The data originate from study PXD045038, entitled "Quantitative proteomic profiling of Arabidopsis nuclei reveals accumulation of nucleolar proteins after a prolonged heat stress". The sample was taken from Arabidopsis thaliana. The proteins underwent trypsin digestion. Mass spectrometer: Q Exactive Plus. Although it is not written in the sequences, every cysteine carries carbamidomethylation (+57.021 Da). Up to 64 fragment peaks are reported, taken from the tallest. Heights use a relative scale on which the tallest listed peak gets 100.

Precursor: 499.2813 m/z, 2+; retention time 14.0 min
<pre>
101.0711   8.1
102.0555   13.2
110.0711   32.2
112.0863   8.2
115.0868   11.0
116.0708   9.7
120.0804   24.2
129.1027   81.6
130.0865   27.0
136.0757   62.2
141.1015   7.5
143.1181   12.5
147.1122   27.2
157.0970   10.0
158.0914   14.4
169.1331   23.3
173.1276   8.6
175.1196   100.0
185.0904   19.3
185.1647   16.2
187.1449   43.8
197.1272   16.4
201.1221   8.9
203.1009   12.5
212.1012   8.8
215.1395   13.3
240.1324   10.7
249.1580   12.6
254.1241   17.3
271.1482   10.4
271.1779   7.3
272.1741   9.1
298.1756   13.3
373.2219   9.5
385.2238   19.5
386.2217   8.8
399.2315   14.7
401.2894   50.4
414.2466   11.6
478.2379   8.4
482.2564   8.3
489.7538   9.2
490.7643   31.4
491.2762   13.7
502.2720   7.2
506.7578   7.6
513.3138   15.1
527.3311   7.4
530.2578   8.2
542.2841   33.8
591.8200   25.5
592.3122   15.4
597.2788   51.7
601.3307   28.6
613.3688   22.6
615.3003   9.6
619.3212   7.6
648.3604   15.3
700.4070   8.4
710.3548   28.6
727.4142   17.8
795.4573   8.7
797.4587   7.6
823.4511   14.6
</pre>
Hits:
#1 NRNPDLIR (confidence 99%)
PTMs: none; Formula: C41H72N16O13; Calculated mass: 996.5465 Da; Error: +1.6 ppm; Backbone bonds with an ion: 6 of 7; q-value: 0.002; Measured neutral mass: 996.548 Da; Specificity: one end was not made by the enzyme
Fragment ions: imm(R-17) at 112.0863 | y1-17 at 158.0914 | y1 at 175.1196 | b2-17 at 254.1241 | b2 at 271.1482 | y2-17 at 271.1779 | y3 at 401.2894 | b4 at 482.2564 | precursor-17^2 at 490.7643 | b5 at 597.2788 | y5 at 613.3688 | b6 at 710.3548 | y6 at 727.4142 | a7 at 795.4573 | b7 at 823.4511